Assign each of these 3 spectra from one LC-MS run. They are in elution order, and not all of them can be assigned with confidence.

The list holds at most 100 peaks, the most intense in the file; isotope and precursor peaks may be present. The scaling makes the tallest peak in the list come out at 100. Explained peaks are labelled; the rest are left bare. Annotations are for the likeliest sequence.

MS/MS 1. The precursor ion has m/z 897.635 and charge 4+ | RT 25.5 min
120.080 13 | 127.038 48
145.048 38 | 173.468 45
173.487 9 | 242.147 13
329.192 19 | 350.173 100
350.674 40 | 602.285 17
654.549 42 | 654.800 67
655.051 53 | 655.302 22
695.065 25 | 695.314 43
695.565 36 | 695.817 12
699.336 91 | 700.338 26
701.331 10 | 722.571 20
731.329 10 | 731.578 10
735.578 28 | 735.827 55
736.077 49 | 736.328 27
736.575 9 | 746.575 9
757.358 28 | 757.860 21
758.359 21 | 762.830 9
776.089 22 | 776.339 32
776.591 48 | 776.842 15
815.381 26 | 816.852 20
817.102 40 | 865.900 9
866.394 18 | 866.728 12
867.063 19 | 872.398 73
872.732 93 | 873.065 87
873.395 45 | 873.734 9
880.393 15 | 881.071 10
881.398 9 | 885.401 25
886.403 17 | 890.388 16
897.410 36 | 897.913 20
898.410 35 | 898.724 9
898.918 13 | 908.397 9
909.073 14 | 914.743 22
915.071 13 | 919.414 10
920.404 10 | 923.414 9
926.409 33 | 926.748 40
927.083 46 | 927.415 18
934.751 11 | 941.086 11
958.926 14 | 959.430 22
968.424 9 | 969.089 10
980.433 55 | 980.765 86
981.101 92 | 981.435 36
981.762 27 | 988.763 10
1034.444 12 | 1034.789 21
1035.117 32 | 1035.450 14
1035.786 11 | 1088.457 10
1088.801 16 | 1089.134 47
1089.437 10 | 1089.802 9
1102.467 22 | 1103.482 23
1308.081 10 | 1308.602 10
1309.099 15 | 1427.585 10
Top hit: no confident match
Neutral mass: 3586.511 Da

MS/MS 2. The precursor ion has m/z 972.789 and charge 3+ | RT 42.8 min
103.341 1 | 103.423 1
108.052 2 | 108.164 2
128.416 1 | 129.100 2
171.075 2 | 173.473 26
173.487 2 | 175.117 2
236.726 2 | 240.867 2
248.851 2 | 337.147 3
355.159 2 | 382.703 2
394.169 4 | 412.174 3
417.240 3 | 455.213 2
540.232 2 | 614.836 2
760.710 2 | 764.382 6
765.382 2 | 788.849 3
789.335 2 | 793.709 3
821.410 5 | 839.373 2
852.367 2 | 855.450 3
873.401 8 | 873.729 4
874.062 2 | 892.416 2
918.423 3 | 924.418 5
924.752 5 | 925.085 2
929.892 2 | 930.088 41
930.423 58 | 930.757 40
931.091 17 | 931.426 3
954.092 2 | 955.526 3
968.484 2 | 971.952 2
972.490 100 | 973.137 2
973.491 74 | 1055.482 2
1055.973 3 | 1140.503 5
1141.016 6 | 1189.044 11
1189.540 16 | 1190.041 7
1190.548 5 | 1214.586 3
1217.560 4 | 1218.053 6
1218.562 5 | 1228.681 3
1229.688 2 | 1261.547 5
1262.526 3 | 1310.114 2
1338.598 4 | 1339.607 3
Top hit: unknown
Neutral mass: 2915.345 Da

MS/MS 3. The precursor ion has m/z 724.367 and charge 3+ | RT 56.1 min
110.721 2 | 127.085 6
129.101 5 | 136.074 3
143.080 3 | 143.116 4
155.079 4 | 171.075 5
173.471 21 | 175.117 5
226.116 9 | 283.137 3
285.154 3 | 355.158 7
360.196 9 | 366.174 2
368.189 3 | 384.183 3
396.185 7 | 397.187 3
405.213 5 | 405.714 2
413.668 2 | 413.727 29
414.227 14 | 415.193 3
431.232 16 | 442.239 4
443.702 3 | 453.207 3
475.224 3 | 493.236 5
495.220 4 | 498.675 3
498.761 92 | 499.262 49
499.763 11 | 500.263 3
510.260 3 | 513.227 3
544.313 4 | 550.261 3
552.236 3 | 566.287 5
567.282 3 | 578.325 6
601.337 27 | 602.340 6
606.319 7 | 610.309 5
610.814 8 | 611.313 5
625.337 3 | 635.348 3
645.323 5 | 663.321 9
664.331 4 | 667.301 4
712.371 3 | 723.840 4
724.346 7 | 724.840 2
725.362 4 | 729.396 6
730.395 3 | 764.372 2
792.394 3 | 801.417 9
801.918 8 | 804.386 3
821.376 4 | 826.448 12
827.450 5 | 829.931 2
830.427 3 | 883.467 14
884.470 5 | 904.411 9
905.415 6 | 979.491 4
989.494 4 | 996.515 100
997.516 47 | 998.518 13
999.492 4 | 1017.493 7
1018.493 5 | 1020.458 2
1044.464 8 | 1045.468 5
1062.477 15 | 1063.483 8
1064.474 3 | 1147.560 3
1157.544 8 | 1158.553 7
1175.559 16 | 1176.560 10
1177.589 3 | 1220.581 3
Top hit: unassigned
Neutral mass: 2170.079 Da

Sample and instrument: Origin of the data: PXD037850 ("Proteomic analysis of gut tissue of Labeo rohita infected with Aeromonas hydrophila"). The biological source of the sample is Labeo rohita. SDS lysis, FASP trypsin digestion, C18 tip cleanup; 1 ug peptides on Easy-nLC 1200 with Orbitrap Fusion, 120 min gradient, DDA, label-free quantification. Peptides were generated by digestion with trypsin. Note that the data were acquired on Orbitrap Fusion with HCD fragmentation.